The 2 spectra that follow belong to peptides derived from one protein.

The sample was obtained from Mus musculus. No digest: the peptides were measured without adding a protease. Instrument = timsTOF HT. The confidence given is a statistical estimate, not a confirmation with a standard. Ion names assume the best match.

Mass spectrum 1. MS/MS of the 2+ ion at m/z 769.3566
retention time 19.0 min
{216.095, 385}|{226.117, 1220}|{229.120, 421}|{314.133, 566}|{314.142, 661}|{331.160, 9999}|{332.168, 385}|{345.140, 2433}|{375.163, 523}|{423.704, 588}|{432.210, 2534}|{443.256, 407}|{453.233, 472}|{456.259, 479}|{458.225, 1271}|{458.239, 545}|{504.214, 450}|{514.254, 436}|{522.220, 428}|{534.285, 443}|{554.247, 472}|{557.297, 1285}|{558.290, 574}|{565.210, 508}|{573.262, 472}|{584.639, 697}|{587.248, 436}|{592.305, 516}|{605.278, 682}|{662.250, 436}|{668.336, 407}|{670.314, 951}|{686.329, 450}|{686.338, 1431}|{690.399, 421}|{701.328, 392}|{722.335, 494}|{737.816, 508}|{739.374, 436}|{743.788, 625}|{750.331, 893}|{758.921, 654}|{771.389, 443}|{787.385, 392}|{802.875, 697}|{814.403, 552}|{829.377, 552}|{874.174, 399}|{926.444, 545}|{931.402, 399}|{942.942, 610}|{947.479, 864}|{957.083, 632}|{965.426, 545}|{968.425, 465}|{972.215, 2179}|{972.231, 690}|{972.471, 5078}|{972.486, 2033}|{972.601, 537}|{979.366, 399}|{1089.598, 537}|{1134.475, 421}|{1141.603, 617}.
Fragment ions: 331.16 -> y3 +PQS; 432.21 -> y4 +T; 216.10 -> b2 +TN; 345.14 -> b3 +E; 458.23 -> b4 +I; 557.30 -> b5 +V; 686.34 -> b6 +E; 314.13 -> y3-NH3; 668.34 -> b6-H2O; 522.22 -> EQYT internal
Top candidate: TNEIVEEQYTPQS (99%)

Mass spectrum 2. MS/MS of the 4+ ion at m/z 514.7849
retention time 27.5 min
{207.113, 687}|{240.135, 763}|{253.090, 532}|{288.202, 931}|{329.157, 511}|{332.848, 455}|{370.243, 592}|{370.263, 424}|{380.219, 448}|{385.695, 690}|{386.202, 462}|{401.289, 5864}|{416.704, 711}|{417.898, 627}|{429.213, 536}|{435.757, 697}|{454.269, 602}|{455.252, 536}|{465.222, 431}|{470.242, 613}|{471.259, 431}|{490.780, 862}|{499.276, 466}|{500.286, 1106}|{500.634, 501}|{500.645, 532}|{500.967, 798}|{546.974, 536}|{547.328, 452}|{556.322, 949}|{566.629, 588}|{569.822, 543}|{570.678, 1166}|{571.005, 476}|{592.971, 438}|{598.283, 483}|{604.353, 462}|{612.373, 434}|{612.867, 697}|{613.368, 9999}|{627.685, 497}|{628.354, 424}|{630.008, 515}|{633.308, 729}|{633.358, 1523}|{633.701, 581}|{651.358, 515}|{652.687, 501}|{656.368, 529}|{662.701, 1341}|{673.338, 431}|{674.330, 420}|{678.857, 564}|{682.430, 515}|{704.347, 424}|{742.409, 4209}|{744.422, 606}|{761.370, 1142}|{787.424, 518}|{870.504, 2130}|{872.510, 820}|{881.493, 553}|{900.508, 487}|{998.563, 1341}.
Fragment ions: 288.20 -> y2 +RL; 401.29 -> y3 +L; 613.37 -> y5 +PD; 742.41 -> y6 +E; 870.50 -> y7 +K; 435.76 -> y7++; 998.56 -> y8 +Q; 556.32 -> y9++ +L; 612.87 -> y10++ +L; 633.36 -> y15+++; 704.35 -> b6; 416.70 -> b7++ +Q; 490.78 -> y8-H2O++; 547.33 -> y9-H2O++; 604.35 -> y10-NH3++; 370.24 -> LQK internal; 386.20 -> QKE internal
Top candidate: ASFQRNQLLQKEPDLRL (90%)

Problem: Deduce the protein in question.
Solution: Secretogranin-2 (Scg2, Q03517).

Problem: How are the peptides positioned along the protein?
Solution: ASFQRNQLLQKEPDLRL (28-44), TNEIVEEQYTPQS (184-196).

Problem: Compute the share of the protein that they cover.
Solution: 30 of 617 amino acid residues (5%).